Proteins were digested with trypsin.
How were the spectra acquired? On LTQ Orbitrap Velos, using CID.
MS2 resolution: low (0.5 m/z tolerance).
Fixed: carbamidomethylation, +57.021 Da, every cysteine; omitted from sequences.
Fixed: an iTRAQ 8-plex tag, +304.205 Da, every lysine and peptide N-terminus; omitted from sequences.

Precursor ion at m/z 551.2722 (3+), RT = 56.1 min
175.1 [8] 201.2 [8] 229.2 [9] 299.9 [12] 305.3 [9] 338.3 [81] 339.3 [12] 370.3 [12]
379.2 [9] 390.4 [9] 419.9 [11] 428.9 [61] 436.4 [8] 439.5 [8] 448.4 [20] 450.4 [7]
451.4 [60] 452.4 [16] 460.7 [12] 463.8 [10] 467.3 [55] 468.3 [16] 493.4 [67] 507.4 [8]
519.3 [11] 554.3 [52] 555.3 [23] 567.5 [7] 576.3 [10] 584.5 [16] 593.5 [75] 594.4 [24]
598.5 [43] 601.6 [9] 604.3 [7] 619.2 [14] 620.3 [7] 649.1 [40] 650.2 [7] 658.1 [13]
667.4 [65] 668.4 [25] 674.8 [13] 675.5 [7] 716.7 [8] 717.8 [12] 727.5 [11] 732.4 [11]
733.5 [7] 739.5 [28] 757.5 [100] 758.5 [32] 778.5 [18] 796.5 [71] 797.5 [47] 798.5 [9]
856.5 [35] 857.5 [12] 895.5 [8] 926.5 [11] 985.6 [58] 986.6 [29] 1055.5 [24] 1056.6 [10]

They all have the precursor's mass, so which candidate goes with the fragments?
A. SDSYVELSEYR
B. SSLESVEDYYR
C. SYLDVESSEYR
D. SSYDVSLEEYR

A; SDSYVELSEYR. The number of matched b and y ions is 13 for A, 2 for B, 6 for C and 9 for D.

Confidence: 99%
Assignments: 175.1 [y1] | 338.3 [y2] | 467.3 [y3] | 554.3 [y4] | 667.4 [y5] | 796.5 [y6] | 895.5 [y7] | 448.4 [y7++] | 507.4 [b2] | 757.5 [b4] | 856.5 [b5] | 428.9 [b5++] | 985.6 [b6] | 493.4 [b6++] | 593.5 [b8++] | 658.1 [b9++] | 778.5 [y6-H2O] | 439.5 [y7-H2O++] | 576.3 [b3-H2O] | 419.9 [b5-H2O++] | 584.5 [b8-H2O++] | 649.1 [b9-H2O++] | 739.5 [b10++ or b4-H2O] | 468.3 [y3 isotope] | 555.3 [y4 isotope] | 668.4 [y5 isotope] | 758.5 [b4 isotope] | 797.5 [y6 isotope] | 857.5 [b5 isotope] | 986.6 [b6 isotope]